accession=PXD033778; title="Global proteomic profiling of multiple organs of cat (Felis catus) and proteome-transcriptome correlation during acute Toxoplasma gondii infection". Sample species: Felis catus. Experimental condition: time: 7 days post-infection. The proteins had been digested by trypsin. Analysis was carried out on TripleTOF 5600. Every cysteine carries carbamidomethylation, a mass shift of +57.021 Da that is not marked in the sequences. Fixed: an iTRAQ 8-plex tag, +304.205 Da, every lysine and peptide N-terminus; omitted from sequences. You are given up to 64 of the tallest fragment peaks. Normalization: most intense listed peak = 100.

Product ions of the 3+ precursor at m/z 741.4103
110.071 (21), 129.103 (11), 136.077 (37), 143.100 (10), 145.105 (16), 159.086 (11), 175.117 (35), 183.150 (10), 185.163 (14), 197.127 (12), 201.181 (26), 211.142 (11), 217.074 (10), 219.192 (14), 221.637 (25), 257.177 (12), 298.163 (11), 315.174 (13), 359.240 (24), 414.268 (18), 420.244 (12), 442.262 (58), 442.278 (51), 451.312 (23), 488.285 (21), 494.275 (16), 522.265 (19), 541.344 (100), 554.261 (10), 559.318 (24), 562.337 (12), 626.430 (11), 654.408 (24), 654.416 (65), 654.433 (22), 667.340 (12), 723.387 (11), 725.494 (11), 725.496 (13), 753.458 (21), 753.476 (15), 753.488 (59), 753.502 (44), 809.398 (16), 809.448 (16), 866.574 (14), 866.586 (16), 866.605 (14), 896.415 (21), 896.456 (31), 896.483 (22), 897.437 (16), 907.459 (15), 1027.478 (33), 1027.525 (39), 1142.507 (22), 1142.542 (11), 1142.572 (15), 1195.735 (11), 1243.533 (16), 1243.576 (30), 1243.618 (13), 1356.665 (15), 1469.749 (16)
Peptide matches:
* HVLVILTDMSSYAEALR (99%)
PTMs: only the fixed ones; Observed mass: 2221.209 Da; Residues whose order the peaks leave open: S10-Y12, A15-L16
Matched peaks:
| m/z | ion |
|---|---|
| 541.344 | b2 |
| 654.416 | b3 |
| 753.488 | b4 |
| 442.278 | b1 |
| 136.077 | Imm-Y |
| 175.117 | y1 |
| 1027.478 | y9 |
| 896.456 | y8 |
| 1243.576 | y11 |
| 221.637 | b1(2+) |
| 359.240 | y3 |
| 559.318 | y5 |
| 1142.507 | y10 |
| 110.071 | Imm-H |
| 488.285 | y4 |
| 414.268 | a1 |
| 1469.749 | y13 |
| 1356.665 | y12 |
| 866.574 | b5 |
| 725.496 | a4 |
| 626.430 | a3 |
| 1195.735 | b8 |